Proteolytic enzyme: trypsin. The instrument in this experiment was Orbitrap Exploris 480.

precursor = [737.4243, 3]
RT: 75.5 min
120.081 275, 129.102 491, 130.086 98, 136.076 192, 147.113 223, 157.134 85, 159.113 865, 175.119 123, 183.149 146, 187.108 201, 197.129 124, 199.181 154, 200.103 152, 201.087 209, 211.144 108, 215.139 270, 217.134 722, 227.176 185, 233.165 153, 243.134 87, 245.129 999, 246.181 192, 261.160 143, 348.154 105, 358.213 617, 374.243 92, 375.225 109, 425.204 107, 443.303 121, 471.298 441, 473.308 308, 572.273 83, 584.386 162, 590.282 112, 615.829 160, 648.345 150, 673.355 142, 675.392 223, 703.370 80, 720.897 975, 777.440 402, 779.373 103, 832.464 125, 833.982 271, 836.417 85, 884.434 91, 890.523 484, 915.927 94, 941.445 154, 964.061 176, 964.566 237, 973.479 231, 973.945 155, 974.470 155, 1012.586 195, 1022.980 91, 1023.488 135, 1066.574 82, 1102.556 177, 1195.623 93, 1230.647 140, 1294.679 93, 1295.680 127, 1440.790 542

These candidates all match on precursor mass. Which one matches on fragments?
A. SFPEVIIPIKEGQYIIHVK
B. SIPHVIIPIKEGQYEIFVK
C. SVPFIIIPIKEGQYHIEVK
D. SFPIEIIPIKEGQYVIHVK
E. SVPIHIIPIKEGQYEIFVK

The answer is C, SVPFIIIPIKEGQYHIEVK.

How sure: very high
Peak annotations: 120.081 [Imm-F], 129.102 [y1-H2O+], 130.086 [y1-NH3+], 136.076 [Imm-Y], 147.113 [y1+], 159.113 [a2+], 187.108 [b2+], 246.181 [y2+], 358.213 [int PFI], 374.243 [int FII], 375.225 [y3+], 471.298 [int PFII], 584.386 [int PFIII], 615.829 [y10++], 675.392 [y17+++], 720.897 [y12++], 777.440 [y13++], 833.982 [y14++], 890.523 [y15++], 964.061 [y16++], 964.566 [y16++ M+1], 1012.586 [y17++], 1102.556 [y9+], 1230.647 [y10+], 1440.790 [y12+]